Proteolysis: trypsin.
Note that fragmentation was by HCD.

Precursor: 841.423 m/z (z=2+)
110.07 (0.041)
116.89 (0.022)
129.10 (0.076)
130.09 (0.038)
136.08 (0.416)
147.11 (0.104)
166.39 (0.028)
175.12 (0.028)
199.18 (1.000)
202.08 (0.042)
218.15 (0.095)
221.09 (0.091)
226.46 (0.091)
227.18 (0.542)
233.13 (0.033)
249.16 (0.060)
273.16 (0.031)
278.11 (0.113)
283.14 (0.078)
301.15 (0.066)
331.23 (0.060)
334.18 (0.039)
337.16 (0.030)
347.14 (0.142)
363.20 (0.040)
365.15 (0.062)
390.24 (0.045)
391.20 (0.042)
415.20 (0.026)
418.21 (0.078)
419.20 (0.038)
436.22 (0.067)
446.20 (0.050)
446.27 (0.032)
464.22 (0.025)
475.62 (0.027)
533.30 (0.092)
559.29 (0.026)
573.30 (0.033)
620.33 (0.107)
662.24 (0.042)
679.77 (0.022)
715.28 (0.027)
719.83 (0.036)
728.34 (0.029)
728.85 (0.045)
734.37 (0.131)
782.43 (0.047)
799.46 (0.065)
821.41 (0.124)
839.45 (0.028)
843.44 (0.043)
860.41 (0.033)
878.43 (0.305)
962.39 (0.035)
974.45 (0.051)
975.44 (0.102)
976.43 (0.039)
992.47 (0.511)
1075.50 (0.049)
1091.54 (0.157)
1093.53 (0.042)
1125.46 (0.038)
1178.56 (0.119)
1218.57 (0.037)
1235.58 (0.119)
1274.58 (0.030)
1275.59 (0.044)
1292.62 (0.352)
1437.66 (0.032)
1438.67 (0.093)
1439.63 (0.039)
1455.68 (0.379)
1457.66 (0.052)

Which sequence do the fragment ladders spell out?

A precursor at m/z 841.423 with charge 2+ means a neutral mass of 1680.831 Da.

With water plus a proton (19.018) as the starting point, the y ladder from the C-terminus reads:
y1 147.11: +128.09 = K
y2 218.15: +71.04 = A
y3 331.23: +113.08 = L/I
y5 533.30: +202.07 = maybe A + M, or C + V, or D + S; order not shown
y6 620.33: +87.03 = S
y7 734.37: +114.04 = N
y8 821.41: +87.04 = S
y9 878.43: +57.02 = G
y10 992.47: +114.04 = N
y11 1091.54: +99.07 = V
y12 1178.56: +87.02 = S
y13 1235.58: +57.02 = G
y14 1292.62: +57.04 = G
y15 1455.68: +163.06 = Y
Whole peptide (MH+) minus the last y ion: 226.16 = perhaps L/I + L/I

In the b series, reading runs from the N-terminus and begins at a proton (1.007):
b2 227.18: +226.17 = perhaps L/I + L/I
b3 390.24: +163.06 = Y

Partial sequence: {226.17}YGGSVNGSNS{202.07}LAK. Mass does not tell L from I, so L stands for either.

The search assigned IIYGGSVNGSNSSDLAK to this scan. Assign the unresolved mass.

II weighs 226.168, for the gap of 226.17.
SD weighs 202.059, for the gap of 202.07.
The whole peptide comes to 1680.832 Da, against 1680.831 measured.

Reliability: very strong
Annotated peaks: {"y1": 147.11, "y2": 218.15, "y3": 331.23, "y5": 533.30, "y6": 620.33, "y7": 734.37, "y8": 821.41, "y9": 878.43, "y10": 992.47, "y11": 1091.54, "y12": 1178.56, "y13": 1235.58, "y14": 1292.62, "y15": 1455.68, "y15 2+": 728.34, "b2": 227.18, "b3": 390.24, "y1-H2O": 129.10, "y1-NH3": 130.09, "y9-H2O": 860.41, "y10-H2O": 974.45, "y10-NH3": 975.44, "y14-NH3": 1275.59, "y15-H2O": 1437.66, "y15-NH3": 1438.67, "y15-NH3 2+": 719.83, "b6-H2O": 573.30, "b9-H2O": 843.44, "b13-H2O": 1218.57, "a2": 199.18, "int(SN)": 202.08, "int(YG)": 221.09, "int(YGG)": 278.11, "int(SVN-H2O)": 283.14, "int(SVN)": 301.15, "int(IYG)": 334.18, "int(YGGS)": 365.15, "int(IYGG)": 391.20, "immonium Y": 136.08, "y15 2+ M+1": 728.85}